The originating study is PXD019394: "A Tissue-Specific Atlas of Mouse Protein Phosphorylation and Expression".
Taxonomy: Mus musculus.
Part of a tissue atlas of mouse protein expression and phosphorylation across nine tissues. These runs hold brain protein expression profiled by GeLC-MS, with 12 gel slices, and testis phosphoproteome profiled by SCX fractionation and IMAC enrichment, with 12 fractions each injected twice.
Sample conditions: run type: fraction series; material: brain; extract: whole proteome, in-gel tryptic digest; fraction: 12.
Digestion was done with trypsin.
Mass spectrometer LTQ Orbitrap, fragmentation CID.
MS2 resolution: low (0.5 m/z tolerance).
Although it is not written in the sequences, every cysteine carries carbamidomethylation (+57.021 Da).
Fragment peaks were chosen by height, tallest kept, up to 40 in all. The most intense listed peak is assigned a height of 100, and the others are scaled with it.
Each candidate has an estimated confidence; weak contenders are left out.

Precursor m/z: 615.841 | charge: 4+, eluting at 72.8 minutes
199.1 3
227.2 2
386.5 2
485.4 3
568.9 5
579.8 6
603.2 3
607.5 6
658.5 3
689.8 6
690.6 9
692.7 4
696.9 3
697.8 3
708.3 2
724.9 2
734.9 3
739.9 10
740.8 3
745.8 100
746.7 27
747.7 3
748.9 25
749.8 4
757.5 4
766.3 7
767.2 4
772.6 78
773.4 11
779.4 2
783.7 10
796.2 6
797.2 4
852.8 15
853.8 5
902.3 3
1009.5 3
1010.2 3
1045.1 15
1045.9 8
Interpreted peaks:
* 689.8 = y13(2+)
* 796.2 = y15(2+) +VL
* 852.8 = y16(2+) +I
* 902.3 = y17(2+) +V
* 745.8 = y21(3+)
* 227.2 = b2 +LL
* 658.5 = b6
* 757.5 = b7 +V
* 748.9 = b21(3+)
* 772.6 = b22(3+) +A
* 783.7 = b15-18(2+)
* 199.1 = a2
Ranking: {"LLGNM[Oxidation]IVIVLGHHLGKDFTPAAQ": 0.90}
Chemical formula: C112H182N30O30S
Bonds covered: 7 of 22
Specificity: one end was not made by the enzyme
Order not shown by the fragments: G3-I6, V9-L10, G11-A21